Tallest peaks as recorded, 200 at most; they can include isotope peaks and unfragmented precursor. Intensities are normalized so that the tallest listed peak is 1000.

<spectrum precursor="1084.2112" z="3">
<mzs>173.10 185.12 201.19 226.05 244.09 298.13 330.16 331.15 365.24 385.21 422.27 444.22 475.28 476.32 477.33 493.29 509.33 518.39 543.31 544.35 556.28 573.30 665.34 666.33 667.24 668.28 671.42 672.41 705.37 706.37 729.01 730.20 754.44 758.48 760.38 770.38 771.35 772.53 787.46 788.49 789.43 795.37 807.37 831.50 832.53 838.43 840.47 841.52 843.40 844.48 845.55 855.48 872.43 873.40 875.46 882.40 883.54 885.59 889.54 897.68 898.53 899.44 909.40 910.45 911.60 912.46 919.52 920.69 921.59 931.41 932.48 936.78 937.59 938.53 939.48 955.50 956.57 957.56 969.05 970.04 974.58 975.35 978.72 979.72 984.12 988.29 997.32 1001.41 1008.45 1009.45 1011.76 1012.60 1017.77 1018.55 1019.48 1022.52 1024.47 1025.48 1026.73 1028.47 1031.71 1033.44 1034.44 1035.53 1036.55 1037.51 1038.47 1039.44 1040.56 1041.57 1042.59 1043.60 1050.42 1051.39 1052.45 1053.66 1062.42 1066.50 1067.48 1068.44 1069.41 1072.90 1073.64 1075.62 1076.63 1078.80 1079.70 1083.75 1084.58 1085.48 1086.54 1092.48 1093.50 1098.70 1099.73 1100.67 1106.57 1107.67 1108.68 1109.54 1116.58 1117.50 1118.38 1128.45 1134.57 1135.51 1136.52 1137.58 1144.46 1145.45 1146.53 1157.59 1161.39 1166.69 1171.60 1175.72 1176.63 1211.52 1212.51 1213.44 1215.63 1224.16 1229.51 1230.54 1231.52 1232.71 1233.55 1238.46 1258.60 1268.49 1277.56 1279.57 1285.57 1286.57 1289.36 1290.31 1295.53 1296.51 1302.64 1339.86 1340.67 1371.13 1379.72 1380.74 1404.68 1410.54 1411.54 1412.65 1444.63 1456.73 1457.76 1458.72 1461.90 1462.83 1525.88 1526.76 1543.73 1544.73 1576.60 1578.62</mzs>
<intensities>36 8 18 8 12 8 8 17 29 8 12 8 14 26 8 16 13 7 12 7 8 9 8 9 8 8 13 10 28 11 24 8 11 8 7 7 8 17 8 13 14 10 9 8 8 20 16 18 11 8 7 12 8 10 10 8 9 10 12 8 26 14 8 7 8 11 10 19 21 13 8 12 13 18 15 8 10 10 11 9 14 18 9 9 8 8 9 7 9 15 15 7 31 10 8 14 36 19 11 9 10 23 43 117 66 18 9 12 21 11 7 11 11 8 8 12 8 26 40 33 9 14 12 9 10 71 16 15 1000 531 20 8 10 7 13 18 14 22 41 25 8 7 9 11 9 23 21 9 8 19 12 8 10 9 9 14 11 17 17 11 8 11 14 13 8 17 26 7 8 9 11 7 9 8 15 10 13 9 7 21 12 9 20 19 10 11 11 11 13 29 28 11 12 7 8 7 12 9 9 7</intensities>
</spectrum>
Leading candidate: SLENETLNK[Label:13C(6)15N(2)]EEDC[Carbamidomethyl]HSPTSK[Label:13C(6)15N(2)]PPK[Label:13C(6)15N(2)]PDQPLK[Label:13C(6)15N(2)]
Est. probability: 99%
Modified residues: a heavy SILAC label on K9, carbamidomethylation on C13, a heavy SILAC label on K19, a heavy SILAC label on K22 and a heavy SILAC label on K28; Formula: C112[13C]24H220N30[15N]8O50S; Share of listed intensity explained: 17%
Assignments: 365.24 (y3 +PLK[Label:13C(6)15N(2)]); 493.29 (y4 +Q); 705.37 (y6 +PD); 841.52 (y7 +K[Label:13C(6)15N(2)]); 938.53 (y8 +P); 1035.53 (y9 +P); 1171.60 (y10 +K[Label:13C(6)15N(2)]); 1258.60 (y11 +S); 1456.73 (y13 +PT); 1543.73 (y14 +S); 772.53 (y14++); 1107.67 (y19++); 1175.72 (y20++ +K[Label:13C(6)15N(2)]); 1232.71 (y21++ +N); 1289.36 (y22++ +L); 1339.86 (y23++ +T); 201.19 (b2 +SL); 330.16 (b3 +E); 444.22 (b4 +N); 573.30 (b5 +E); 787.46 (b7 +TL); 1295.53 (b11); 1410.54 (b12 +D); 1040.56 (b18++); 1108.68 (b19++ +K[Label:13C(6)15N(2)]); 1379.72 (b24++); 475.28 (y4-H2O); 1277.56 (b11-H2O); 173.10 (a2); 706.37 (y6 isotope); 1036.55 (y9 isotope); 1296.51 (b11 isotope); 1411.54 (b12 isotope); 1457.76 (y13 isotope); 1544.73 (y14 isotope)

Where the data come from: The origin of the sample is Homo sapiens. Spectra from Orbitrap Fusion. MS2 resolution: low (0.5 m/z tolerance).